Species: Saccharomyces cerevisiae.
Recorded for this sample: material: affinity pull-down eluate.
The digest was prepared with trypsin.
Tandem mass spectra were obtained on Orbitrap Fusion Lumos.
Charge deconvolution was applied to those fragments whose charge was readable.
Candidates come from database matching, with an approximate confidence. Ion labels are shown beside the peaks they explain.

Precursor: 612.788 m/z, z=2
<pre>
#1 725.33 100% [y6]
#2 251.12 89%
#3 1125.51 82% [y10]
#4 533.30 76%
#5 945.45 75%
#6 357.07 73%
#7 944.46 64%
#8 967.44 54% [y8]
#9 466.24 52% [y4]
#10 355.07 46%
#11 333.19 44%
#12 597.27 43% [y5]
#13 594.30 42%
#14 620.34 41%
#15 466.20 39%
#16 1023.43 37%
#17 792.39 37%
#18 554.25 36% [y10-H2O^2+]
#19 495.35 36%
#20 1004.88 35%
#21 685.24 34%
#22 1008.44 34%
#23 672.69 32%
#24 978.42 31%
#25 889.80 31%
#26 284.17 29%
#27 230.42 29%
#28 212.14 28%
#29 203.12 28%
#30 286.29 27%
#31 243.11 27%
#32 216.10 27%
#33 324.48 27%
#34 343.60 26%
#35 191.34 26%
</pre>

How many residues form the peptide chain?
The peptide is 11 residues long.

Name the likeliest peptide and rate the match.
1) VGTNQQMSTMK (99%)

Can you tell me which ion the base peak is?
The peak at m/z 725.33 belongs to y6, i.e. the last 6 residues (QMSTMK), charge 1+.

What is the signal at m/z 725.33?
Ion: y6. m/z: 725.33. Corresponds to the last 6 residues (QMSTMK), charge 1+.